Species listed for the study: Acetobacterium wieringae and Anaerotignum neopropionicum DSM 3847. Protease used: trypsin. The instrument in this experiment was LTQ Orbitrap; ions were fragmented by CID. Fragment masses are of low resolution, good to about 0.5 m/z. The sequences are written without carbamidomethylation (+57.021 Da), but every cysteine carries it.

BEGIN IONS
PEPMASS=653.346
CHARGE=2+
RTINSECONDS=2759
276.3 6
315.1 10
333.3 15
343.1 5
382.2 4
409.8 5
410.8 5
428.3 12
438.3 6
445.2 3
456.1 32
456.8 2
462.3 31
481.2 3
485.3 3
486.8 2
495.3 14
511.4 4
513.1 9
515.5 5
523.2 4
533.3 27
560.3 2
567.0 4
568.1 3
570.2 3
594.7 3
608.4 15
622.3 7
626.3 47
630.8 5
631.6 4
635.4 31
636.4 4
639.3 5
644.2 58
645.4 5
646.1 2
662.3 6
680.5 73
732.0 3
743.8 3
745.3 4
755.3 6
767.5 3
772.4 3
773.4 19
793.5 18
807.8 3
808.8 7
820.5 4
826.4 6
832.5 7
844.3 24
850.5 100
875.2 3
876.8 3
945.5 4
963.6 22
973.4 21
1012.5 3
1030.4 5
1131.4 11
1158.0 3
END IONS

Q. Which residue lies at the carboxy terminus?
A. Arginine, i.e. R.

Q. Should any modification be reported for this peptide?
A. No, none.

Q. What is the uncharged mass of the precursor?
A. Neutral mass: 1304.677 Da; formula: (m/z − 1.00728) × 2.

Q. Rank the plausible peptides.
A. GGDLLGIFAEGTR [99%]

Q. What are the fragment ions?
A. y2 = 276.3 | y3 = 333.3 | y4 = 462.3 | y5 = 533.3 | y6 = 680.5 | y7 = 793.5 | y8 = 850.5 | y9 = 963.6 | b4 = 343.1 | b5 = 456.1 | b6 = 513.1 | b7 = 626.3 | b8 = 773.4 | b9 = 844.3 | b10 = 973.4 | b11 = 1030.4 | b12 = 1131.4 | y4-NH3 = 445.2 | y6-H2O = 662.3 | y8-H2O = 832.5 | b5-H2O = 438.3 | b6-H2O = 495.3 | b7-H2O = 608.4 | b8-H2O = 755.3 | b9-H2O = 826.4 | b11-H2O = 1012.5 | a5 = 428.3 | a6 = 485.3 | a4 or y3-H2O = 315.1 | precursor-H2O²⁺ = 644.2